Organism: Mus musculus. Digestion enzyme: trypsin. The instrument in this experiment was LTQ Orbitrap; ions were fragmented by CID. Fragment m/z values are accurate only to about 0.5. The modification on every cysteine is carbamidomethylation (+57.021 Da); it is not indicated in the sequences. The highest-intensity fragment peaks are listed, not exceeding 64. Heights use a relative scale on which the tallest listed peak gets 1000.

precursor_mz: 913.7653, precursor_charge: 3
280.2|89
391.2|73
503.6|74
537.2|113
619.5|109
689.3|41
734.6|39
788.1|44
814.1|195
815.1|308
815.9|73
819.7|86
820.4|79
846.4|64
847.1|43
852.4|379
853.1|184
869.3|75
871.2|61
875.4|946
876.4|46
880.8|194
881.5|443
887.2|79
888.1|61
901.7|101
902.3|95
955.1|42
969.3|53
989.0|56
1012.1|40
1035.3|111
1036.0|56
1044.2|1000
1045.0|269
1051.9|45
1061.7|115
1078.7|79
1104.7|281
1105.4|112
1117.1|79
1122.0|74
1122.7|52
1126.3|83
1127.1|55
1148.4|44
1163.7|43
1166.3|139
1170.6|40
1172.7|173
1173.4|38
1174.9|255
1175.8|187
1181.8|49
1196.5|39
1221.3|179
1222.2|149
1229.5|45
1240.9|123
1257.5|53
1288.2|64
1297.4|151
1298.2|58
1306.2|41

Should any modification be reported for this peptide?
Yes; phosphorylation on S6.

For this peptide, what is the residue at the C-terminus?
K, lysine.

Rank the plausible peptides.
SPITSS(+79.97)PPKWMAEIERDDIDMLK
Confidence in the match: 95%
Alternative assignments: none found

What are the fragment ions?
391.2 (y3), 619.5 (y5), 734.6 (y6), 1044.2 (y17^2+), 1221.3 (y20^2+), 815.1 (y20^3+), 1174.9 (b20^2+), 1240.9 (b21^2+), 1297.4 (b22^2+), 1035.3 (y17-18^2+), 1078.7 (y18-98^2+), 1122.0 (y19-98^2+), 1172.7 (y20-98^2+), 280.2 (b3-18), 1012.1 (b18-98^2+), 1126.3 (b20-98^2+), 1166.3 (b20-18^2+), 852.4 (y21^3+ or y22-98^3+), 881.5 (precursor-98^3+)

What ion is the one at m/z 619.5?
The peak at m/z 619.5 is y5: the last 5 residues (IDMLK), charge 1+.

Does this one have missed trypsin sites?
Yes; the enzyme missed 2, after K9 and R16.

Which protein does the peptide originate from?
Protein lin-52 homolog (Lin52, Q8CD94), residues 48 to 70.